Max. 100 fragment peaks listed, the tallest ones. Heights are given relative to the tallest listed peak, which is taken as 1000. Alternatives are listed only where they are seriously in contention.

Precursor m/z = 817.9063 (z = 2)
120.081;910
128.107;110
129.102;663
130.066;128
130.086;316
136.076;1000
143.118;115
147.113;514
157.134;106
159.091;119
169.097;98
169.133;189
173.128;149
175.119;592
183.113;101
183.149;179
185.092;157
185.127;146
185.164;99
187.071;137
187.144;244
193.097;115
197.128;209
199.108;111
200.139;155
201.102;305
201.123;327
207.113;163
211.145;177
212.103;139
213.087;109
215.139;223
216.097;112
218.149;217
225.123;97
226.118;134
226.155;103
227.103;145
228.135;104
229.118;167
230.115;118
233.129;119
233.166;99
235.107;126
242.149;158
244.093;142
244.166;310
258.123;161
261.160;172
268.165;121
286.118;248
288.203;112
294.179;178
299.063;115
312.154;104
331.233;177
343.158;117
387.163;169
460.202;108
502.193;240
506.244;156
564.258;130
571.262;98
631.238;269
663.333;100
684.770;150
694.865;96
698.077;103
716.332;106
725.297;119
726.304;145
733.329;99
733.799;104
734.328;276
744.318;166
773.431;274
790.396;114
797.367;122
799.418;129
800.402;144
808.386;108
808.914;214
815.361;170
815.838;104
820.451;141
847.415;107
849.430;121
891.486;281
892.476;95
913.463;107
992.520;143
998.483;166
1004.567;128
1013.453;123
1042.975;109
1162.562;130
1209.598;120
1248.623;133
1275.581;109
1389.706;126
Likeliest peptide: [Acetyl]-WGTDELAFNEVLAK
Probability: 0.90
Calculated monoisotopic mass: 1633.7988 Da
Mass error: -0.5 ppm
Backbone bonds with an ion: 9 of 13
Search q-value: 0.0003
Order not shown by the fragments: W1-G2, F8-V11
Fragment assignments: y1 at 147.11, y2 at 218.15, y3 at 331.23, y7 at 820.45, y8 at 891.49, y9 at 1004.57, y11 at 1248.62, b2 at 286.12, b3 at 387.16, b4 at 502.19, b5 at 631.24, b6 at 744.32, b7 at 815.36, y1-H2O at 129.10, y1-NH3 at 130.09, y2-H2O at 200.14, y2-NH3 at 201.12, y13-NH3 at 1389.71, y13-H2O^2 at 694.87, b6-H2O at 726.30, a1 at 201.10, a2 at 258.12, parent-H2O^2 at 808.91, int. NEV at 343.16, imm. F at 120.08, imm. W at 159.09

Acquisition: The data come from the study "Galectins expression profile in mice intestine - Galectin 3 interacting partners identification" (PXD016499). Derived from Mus musculus. Sample conditions: strain: C57BL/6; material: jejunum enterocytes. The protease here was trypsin. Method used for fragmentation: HCD.